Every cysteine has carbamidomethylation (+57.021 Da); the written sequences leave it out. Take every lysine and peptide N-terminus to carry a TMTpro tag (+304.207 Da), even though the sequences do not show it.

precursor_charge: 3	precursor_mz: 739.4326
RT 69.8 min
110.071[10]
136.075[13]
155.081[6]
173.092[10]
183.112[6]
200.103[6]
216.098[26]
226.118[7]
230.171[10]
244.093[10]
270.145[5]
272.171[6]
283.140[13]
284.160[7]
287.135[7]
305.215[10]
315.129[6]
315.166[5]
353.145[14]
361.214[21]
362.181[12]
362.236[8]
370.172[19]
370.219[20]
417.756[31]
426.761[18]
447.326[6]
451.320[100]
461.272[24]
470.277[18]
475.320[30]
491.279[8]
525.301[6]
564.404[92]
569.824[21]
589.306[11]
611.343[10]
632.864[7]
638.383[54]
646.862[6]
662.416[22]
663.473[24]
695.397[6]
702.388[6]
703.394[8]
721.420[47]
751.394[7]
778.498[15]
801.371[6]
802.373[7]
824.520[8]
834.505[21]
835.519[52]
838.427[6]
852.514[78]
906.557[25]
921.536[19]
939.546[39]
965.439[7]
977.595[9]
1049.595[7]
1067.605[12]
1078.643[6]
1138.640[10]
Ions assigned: 451.320 -> y1 +K, 564.404 -> y2 +I, 663.473 -> y3 +V, 778.498 -> y4 +D, 835.519 -> y5 +G, 906.557 -> y6 +A, 977.595 -> y7 +A, 1078.643 -> y8 +T, 362.236 -> b1 +G, 475.320 -> b2 +I, 638.383 -> b3 +Y, 852.514 -> b5 +TI, 939.546 -> b6 +S, 1067.605 -> b7 +Q, 1138.640 -> b8 +A, 721.420 -> b4-H2O, 834.505 -> b5-H2O, 921.536 -> b6-H2O, 1049.595 -> b7-H2O, 447.326 -> a2, 824.520 -> a5, 155.081 -> internal AT-H2O, 173.092 -> internal AT, 200.103 -> internal QA, 216.098 -> internal SQ, 244.093 -> internal AGD, 287.135 -> internal SQA, 315.129 -> internal AAGD, 315.166 -> internal ATAA, 136.075 -> Y immonium, 305.215 -> tag ion
Putative peptide: GIYTISQATAAGDVIK (confidence 0.99)
Modified residues: only the fixed ones
Chemical formula: C87[13C]14H168N20[15N]4O30
Calculated monoisotopic mass: 2215.2709 Da
Error: +2.3 ppm
Bond coverage: 14 of 15
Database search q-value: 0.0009
Protein: Cytochrome b-c1 complex subunit 2, mitochondrial (UQCRC2, P22695)
Protein's organism: Homo sapiens
Peptide ends: one end was not made by the enzyme
Residues the ladder does not order: T4-I5

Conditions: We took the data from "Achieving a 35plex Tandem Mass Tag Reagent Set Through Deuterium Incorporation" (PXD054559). The origin of the sample is Homo sapiens. Conditions of this sample: material: cells. Enzymatic digestion was performed using trypsin. Fragmentation = HCD.